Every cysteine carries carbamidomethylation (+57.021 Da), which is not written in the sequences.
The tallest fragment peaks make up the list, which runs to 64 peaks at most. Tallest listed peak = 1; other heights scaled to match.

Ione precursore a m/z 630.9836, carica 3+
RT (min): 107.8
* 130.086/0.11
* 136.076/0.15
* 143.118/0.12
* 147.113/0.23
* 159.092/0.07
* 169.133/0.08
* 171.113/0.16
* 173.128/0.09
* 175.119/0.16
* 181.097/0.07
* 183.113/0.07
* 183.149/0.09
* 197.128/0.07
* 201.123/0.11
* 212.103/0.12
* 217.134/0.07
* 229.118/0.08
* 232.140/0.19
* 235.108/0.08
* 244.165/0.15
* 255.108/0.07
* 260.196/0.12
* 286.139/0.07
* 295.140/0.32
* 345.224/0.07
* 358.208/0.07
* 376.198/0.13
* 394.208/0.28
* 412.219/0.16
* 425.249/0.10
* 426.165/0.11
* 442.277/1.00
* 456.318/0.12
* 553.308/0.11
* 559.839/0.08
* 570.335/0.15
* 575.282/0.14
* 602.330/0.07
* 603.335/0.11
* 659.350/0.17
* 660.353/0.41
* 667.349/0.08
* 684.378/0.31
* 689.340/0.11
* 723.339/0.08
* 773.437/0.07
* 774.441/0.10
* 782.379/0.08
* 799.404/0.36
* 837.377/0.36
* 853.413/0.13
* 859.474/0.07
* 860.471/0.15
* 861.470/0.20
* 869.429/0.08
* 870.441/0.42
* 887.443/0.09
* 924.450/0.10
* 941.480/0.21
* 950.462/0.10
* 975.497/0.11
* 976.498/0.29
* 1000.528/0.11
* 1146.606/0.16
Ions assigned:
136.076 Imm-Y
143.118 int LG-28
171.113 int LG
173.128 int TV-28
175.119 y1
183.113 int TV-18
201.123 int TV
212.103 b2
229.118 int DI
232.140 y2
295.140 b3-18
345.224 y3
394.208 b4-18
412.219 b4
425.249 y4-17
426.165 int YFD
442.277 y4
553.308 y5-17
570.335 y5
575.282 b5
667.349 y6-17
684.378 y6
723.339 int PTVYFD
782.379 y7-17
799.404 y7
837.377 b7
853.413 y8-17
870.441 y8
924.450 y9-17
941.480 y9
950.462 b8
Proposed peptides:
1. NPTVYFDIAADNQPLGR | firm
Share of listed intensity explained: 60%
Bonds covered: 13 of 16

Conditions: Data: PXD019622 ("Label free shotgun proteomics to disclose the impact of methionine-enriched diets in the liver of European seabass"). The specimen is from Dicentrarchus labrax. Sample details: material: liver; time: 85 days of feeding. The proteins were cleaved with trypsin. Note that the instrument was Q Exactive.